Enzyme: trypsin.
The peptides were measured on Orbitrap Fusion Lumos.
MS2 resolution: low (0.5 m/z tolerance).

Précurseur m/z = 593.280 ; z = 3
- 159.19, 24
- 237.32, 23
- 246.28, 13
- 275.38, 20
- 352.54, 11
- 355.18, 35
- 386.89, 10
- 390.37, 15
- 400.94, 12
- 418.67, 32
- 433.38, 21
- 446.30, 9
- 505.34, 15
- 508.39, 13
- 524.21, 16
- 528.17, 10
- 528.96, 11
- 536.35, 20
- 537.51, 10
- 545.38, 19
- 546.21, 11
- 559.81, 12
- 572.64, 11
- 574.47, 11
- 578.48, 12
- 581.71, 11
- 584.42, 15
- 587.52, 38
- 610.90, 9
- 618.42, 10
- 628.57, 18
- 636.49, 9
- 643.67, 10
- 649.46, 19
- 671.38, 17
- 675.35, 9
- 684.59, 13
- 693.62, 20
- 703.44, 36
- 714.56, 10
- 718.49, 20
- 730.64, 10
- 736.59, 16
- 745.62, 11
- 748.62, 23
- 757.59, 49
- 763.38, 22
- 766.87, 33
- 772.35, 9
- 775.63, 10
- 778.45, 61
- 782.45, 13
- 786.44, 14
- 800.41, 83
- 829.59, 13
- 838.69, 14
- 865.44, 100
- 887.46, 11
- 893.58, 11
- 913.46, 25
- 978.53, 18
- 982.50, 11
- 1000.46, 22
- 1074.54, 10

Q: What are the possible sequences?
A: TYKDYEISWSDDKK (firm, 99%)

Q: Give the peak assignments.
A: 159.19: immonium W | 275.38: y(2) | 390.37: y(3) | 400.94: b(6)(2+) | 433.38: y(7)(2+) | 505.34: y(4) | 508.39: b(4) | 587.52: precursor-H2O(3+) | 671.38: b(5) | 693.62: y(11)(2+) | 757.59: y(12)(2+) | 772.35: a(6) | 778.45: y(6) | 800.41: b(6) | 865.44: y(7) | 913.46: b(7) | 978.53: y(8) | 982.50: b(8)-H2O | 1000.46: b(8)

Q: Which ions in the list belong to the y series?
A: y2, y3, y4, y6, y7, y8, y11 and y12.